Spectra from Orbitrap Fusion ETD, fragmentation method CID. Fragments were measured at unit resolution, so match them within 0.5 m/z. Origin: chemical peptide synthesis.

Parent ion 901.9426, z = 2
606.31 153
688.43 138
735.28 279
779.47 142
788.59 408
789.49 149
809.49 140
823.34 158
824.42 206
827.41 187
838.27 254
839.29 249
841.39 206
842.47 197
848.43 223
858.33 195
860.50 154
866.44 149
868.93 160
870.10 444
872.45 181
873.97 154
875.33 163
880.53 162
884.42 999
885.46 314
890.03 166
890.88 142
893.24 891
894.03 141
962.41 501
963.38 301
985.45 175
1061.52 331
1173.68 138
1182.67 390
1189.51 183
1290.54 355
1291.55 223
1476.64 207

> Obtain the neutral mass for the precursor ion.
1801.871 Da, where the mass equals 2 times (m/z − 1.00728).

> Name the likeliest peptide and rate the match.
LNVGETQVNLEEGESGK 99%

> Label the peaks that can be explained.
y6+	606.31
y7+	735.28
y15-H2O++	779.47
y15++	788.59
b8-H2O+	823.34
b8-NH3+	824.42
b8+	841.39
y8+	848.43
precursor-H2O++	893.24
y9+	962.41
y9+ isotope	963.38
y10+	1061.52
y11+	1189.51
y12+	1290.54
y12+ isotope	1291.55
y14+	1476.64

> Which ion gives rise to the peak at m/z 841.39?
m/z 841.39 is assigned as b8+, that is, the first 8 residues (LNVGETQV), charge 1+.